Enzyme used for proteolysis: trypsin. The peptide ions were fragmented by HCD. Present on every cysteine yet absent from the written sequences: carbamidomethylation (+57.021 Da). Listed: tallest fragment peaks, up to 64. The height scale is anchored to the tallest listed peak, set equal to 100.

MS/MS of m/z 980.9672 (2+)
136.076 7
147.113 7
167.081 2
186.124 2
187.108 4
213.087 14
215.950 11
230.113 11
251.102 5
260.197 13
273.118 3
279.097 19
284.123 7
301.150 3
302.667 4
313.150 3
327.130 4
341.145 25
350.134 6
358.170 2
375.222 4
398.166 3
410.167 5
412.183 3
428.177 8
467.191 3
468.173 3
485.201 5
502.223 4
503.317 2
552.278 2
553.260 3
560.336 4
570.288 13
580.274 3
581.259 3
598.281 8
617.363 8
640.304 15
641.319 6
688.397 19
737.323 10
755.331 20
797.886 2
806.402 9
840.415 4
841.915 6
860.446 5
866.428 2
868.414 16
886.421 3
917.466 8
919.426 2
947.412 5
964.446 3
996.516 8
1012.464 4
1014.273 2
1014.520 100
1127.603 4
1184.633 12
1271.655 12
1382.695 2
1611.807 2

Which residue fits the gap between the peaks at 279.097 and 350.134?
The gap amounts to 71.037; the matching residue is alanine (A) at residue mass 71.037.

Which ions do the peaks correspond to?
147.113 y1 +K
260.197 y2 +I
375.222 y3 +D
503.317 y4 +K
560.336 y5 +G
617.363 y6 +G
688.397 y7 +A
860.446 y9 +GD
917.466 y10 +G
1014.520 y11 +P
1127.603 y12 +L
1184.633 y13 +G
1271.655 y14 +S
1611.807 y17 +PDQ
806.402 y17²⁺
841.915 y18²⁺ +A
279.097 b2 +YD
350.134 b3 +A
947.412 b9
996.516 y11-H2O
1382.695 y15-NH3
797.886 y17-NH3²⁺
251.102 a2
186.124 int. GK
213.087 int. PD
273.118 int. QSG
284.123 int. DAP
301.150 int. GKD
327.130 int. PGGD
341.145 int. PDQ
358.170 int. GGKD
398.166 int. PGGDA
412.183 int. APDQ
428.177 int. PDQS
485.201 int. PDQSG
598.281 int. PDQSGL
136.076 imm. Y

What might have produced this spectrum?
YDAPDQSGLPGGDAGGKDIK - firm, 99%

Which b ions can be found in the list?
b2, b3 and b9.

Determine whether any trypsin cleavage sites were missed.
1, C-terminal to K17.